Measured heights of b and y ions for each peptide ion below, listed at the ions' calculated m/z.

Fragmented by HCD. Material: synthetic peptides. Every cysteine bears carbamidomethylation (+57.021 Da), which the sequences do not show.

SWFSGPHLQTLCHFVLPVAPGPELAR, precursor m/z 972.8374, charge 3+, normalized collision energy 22
[739.410] 17 y7
[849.896] 17 b14^2
[899.430] 42 b15^2
[955.972] 100 b16^2
[1006.568] 67 y10
[1089.551] 17 b19^2
[1119.652] 17 y11

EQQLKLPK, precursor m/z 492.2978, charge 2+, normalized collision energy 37
[147.113] 21 y1
[244.166] 100 y2
[258.108] 10 b2
[357.250] 22 y3
[386.167] 8 b3
[485.345] 12 y4
[499.251] 2 b4
[598.429] 11 y5
[726.487] 10 y6
[740.430] 4 b6

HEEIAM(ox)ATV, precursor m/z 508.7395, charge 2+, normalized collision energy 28
[110.071] 14 immonium H
[118.086] 15 y1
[219.134] 50 y2
[267.109] 15 b2
[290.171] 6 y3
[290.640] 10 b5^2
[364.158] 100 b6^2
[396.151] 10 b3
[399.676] 15 b7^2
[437.206] 2 y4
[450.200] 56 b8^2
[509.235] 20 b4
[580.273] 73 b5
[727.308] 89 b6
[798.345] 72 b7
[899.393] 14 b8

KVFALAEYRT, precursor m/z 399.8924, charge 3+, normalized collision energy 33
[120.066] 6 y1
[220.119] 2 y3^2
[228.171] 3 b2
[276.167] 14 y2
[375.239] 11 b3
[439.230] 100 y3
[446.276] 64 b4
[559.360] 31 b5
[568.273] 74 y4
[630.397] 5 b6
[639.310] 66 y5
[752.394] 2 y6

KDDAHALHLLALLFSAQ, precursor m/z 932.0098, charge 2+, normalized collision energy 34
[147.076] 36 y1
[218.114] 20 y2
[244.129] 2 b2
[305.146] 8 y3
[359.156] 4 b3
[430.193] 2 b4
[444.720] 12 b8^2
[452.214] 8 y4
[501.262] 24 b9^2
[557.804] 33 b10^2
[565.298] 3 y5
[567.252] 6 b5
[593.322] 100 b11^2
[638.289] 7 b6
[649.864] 62 b12^2
[706.406] 24 b13^2
[751.373] 9 b7
[779.941] 6 b14^2
[823.457] 3 b15^2
[858.975] 1 b16^2
[888.432] 11 b8
[1001.516] 11 b9
[1114.600] 9 b10
[1185.637] 11 b11
[1298.722] 9 b12
[1411.806] 5 b13

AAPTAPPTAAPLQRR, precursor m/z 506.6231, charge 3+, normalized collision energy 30
[143.081] 4 b2
[175.119] 4 y1
[341.182] 1 b4
[456.772] 2 y8^2
[505.299] 19 y9^2
[553.825] 100 y10^2
[589.344] 69 y11^2
[639.867] 62 y12^2
[669.415] 1 y5
[688.394] 31 y13^2
[1009.590] 2 y9

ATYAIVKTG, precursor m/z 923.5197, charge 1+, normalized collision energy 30
[305.182] 21 y3
[336.155] 28 b3
[404.250] 12 y4
[407.193] 100 b4
[517.334] 4 y5
[520.277] 35 b5
[619.345] 11 b6
[848.488] 18 b8